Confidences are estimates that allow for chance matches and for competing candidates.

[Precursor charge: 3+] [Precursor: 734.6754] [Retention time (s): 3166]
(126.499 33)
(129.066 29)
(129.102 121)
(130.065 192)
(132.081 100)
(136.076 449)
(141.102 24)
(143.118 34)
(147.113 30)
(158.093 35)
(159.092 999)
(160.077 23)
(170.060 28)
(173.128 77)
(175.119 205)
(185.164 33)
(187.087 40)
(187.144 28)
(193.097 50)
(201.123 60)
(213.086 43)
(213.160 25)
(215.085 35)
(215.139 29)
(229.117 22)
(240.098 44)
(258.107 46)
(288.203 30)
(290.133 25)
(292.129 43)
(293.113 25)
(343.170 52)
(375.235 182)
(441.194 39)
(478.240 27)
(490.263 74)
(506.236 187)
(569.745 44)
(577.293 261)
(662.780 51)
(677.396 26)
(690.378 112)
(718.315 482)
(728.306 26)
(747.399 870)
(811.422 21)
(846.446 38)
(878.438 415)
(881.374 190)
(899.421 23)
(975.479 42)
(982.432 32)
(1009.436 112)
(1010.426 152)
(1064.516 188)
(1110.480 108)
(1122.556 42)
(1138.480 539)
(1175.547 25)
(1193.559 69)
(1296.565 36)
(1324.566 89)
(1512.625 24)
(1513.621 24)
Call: RGEYPDYQQ[+0.9840]WMGLSDSIR [0.95]
PTMs: deamidation on Q9
Calculated monoisotopic mass: 2200.9848 Da
Mass error: +8.9 ppm
Residues whose order the peaks leave open: R1-E3, P5-D6
Marked peaks: [(136.076, "immonium Y"), (158.093, "y1-NH3"), (159.092, "immonium W"), (173.128, "internal LS-CO"), (175.119, "y1"), (201.123, "internal LS"), (213.086, "internal PD"), (258.107, "internal QQ[+0.9840]"), (288.203, "y2"), (292.129, "internal YQ"), (293.113, "internal EY"), (343.170, "b3"), (375.235, "y3"), (441.194, "b7++"), (478.240, "a4"), (490.263, "y4"), (506.236, "b4"), (569.745, "b9++"), (577.293, "y5"), (662.780, "b10++"), (690.378, "y6"), (718.315, "b6"), (728.306, "b11++"), (747.399, "y7"), (878.438, "y8"), (881.374, "b7"), (1009.436, "b8"), (1064.516, "y9"), (1110.480, "a9"), (1138.480, "b9"), (1175.547, "y10-H2O"), (1193.559, "y10"), (1296.565, "a10"), (1324.566, "b10"), (1512.625, "b12"), (1513.621, "b12 M+1")]

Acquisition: Organism of origin: Homo sapiens. Recorded for this sample: material: lens fiber cells; extract: urea-insoluble fraction; lens region: outer nucleus. Digest: trypsin. Fragmentation: HCD; instrument: Q Exactive.